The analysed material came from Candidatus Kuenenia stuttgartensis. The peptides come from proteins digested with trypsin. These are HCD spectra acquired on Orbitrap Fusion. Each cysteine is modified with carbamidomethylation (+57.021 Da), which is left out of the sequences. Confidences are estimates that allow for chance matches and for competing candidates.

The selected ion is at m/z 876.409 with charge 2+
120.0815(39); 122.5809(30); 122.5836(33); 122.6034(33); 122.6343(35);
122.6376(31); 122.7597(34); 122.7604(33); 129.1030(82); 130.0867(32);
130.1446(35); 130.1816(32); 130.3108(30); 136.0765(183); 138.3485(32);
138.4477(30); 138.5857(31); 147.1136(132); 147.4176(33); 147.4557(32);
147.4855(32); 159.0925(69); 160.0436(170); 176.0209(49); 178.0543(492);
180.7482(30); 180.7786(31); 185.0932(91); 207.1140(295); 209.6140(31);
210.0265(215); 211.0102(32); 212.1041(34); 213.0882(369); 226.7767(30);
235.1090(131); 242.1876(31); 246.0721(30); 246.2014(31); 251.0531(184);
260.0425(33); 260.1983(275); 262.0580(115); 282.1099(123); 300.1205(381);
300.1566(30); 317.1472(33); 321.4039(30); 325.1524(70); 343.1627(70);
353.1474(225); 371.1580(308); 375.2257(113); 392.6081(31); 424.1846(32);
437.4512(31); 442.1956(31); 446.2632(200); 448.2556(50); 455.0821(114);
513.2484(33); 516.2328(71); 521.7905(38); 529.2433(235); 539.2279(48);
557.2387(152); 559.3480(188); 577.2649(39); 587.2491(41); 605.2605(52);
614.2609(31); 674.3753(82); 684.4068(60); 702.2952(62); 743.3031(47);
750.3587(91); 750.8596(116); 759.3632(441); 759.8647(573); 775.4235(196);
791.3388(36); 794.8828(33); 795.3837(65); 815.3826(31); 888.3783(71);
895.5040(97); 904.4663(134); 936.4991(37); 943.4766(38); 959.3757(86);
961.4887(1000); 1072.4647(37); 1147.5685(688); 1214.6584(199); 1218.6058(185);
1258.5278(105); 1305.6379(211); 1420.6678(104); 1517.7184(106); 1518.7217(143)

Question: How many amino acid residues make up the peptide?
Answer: Length: 16 residues.

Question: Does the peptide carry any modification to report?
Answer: Nope.

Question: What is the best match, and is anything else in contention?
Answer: YAPDSAWGETDIADLK
Assignment confidence: 0.99

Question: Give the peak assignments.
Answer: y1-H2O at 129.1030; y1-NH3 at 130.0867; Imm-Y at 136.0765; y1 at 147.1136; Imm-W at 159.0925; int PD-CO at 185.0932; a2 at 207.1140; int PD at 213.0882; b2 at 235.1090; y2-H2O at 242.1876; y2 at 260.1983; int PDS-H2O at 282.1099; int PDS at 300.1205; int DIA at 300.1566; int APDS at 371.1580; y3 at 375.2257; y4 at 446.2632; int PDSAW at 557.2387; y5 at 559.3480; a6 at 577.2649; b6-H2O at 587.2491; b6 at 605.2605; int PDSAWG at 614.2609; y6 at 674.3753; y14-H2O²⁺ at 750.3587; y14-H2O²⁺+i at 750.8596; y14²⁺ at 759.3632; y14²⁺+i at 759.8647; y7 at 775.4235; b7 at 791.3388; y15²⁺ at 794.8828; y8 at 904.4663; y9-H2O at 943.4766; y9 at 961.4887; y10 at 1147.5685; y11 at 1218.6058; y12 at 1305.6379; y13 at 1420.6678; y14 at 1517.7184; y14+i at 1518.7217

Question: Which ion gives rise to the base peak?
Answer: The signal at m/z 961.4887 corresponds to y9, namely the last 9 residues (GETDIADLK), charge 1+.

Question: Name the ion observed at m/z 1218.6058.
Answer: m/z 1218.6058 is due to y11, that is, the last 11 residues (AWGETDIADLK), charge 1+.

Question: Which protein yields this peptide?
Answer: Uncharacterized protein (kuste3558, Q1Q2S9, Kuenenia stuttgartiensis), residues 419 to 434 (other genes whose proteins hold it: 2).

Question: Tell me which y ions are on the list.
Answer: y1, y2, y3, y4, y5, y6, y7, y8, y9, y10, y11, y12, y13, y14 and y15.